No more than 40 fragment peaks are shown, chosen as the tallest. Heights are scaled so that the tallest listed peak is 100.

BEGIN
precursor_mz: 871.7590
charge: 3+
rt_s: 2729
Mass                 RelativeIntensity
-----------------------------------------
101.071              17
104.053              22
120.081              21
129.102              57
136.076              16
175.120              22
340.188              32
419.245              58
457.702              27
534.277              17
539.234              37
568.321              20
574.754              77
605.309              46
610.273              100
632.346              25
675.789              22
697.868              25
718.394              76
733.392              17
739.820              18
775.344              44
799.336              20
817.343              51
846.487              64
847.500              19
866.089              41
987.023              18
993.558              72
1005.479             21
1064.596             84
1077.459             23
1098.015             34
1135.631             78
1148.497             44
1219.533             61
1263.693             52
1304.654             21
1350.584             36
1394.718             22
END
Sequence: NQRDESSPYAAMQAAFKIADLMR (prob. 99%)
Modified residues: none
Monoisotopic mass: 2612.2475 Da
Error: +2.9 ppm
Matched intensity: 89%
Observed mass: 2612.255 Da
Residues whose order the peaks leave open: N1-S7, L21-M22
Peaks accounted for: 101.071 is Q immonium | 104.053 is M immonium | 120.081 is F immonium | 136.076 is Y immonium | 175.120 is y1 | 419.245 is y3 | 457.702 is b8²⁺ | 534.277 is y4 | 539.234 is b9²⁺ | 568.321 is y10²⁺ | 574.754 is b10²⁺ | 605.309 is y5 | 610.273 is b11²⁺ | 632.346 is y11²⁺ | 675.789 is b12²⁺ | 697.868 is y12²⁺ | 718.394 is y6 | 733.392 is y13²⁺ | 739.820 is b13²⁺ | 775.344 is b14²⁺ | 799.336 is b7-H2O | 817.343 is b7 | 846.487 is y7 | 866.089 is precursor-NH3³⁺ | 993.558 is y8 | 1064.596 is y9 | 1077.459 is b9 | 1098.015 is b20²⁺ | 1135.631 is y10 | 1148.497 is b10 | 1219.533 is b11 | 1263.693 is y11 | 1350.584 is b12 | 1394.718 is y12

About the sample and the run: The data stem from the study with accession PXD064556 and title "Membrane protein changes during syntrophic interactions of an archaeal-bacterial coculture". Organisms in this study: Nitratidesulfovibrio vulgaris str. Hildenborough and Methanococcus maripaludis S2. The protein sample was treated with trypsin for digestion. Tandem mass spectra were obtained on Orbitrap Exploris 480 by means of HCD fragmentation.